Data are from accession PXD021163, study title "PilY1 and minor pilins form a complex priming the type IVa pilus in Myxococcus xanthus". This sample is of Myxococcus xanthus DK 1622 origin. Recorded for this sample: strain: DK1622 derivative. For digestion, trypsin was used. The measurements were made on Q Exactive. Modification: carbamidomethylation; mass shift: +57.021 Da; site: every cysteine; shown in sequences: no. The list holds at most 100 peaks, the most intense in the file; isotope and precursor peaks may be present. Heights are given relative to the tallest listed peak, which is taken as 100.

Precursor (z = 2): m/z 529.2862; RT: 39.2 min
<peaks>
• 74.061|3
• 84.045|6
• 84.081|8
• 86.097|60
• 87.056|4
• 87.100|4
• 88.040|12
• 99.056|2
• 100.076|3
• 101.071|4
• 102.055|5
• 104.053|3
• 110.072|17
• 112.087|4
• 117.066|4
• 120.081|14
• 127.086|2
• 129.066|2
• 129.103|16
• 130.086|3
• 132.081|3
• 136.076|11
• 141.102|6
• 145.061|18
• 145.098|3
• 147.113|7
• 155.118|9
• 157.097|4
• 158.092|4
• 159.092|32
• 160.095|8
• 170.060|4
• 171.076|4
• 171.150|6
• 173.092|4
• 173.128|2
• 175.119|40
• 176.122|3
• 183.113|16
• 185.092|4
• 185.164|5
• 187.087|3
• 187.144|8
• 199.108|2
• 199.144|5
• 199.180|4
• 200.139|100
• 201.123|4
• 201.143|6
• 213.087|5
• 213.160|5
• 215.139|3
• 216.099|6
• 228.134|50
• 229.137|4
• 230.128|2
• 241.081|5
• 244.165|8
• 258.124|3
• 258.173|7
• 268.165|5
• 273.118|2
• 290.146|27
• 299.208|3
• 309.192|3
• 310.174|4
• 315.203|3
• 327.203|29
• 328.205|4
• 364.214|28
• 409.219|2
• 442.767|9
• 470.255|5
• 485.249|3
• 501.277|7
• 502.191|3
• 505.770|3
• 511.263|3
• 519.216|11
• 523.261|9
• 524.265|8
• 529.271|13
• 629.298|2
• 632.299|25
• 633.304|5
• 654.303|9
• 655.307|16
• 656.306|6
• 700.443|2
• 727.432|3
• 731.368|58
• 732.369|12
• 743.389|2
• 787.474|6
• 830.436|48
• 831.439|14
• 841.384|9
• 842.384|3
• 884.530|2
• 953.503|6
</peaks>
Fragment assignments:
imm(L/I)	86.10
a1	87.06
imm(L/I) 13C	87.10
imm(D)	88.04
imm(R-NH3)	112.09
y1-NH3	158.09
internal-VV-CO	171.15
y1	175.12
y1 13C	176.12
internal-LV-CO	185.16
internal-VV	199.14
a2	200.14
a2 13C	201.14
internal-LV	213.16
b2	228.13
b2 13C	229.14
y2-NH3	273.12
y2	290.15
a3	299.21
b3-H2O	309.19
b3-NH3	310.17
b3	327.20
b3 13C	328.21
y4-NH3	502.19
y4	519.22
y5	632.30
y5 13C	633.30
y6	731.37
y6 13C	732.37
y7	830.44
y7 13C	831.44
Suggested sequence: NLVVLNDDR (0.99)
Matched intensity: 55%
Backbone bonds with an ion: 6 of 8
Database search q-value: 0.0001
From protein: Conserved domain protein (MXAN_5024, Q1D2E4)
Organism: Myxococcus xanthus
Observed mass: 1056.558 Da
Stretches of unproven order: N1-L2, N6-D7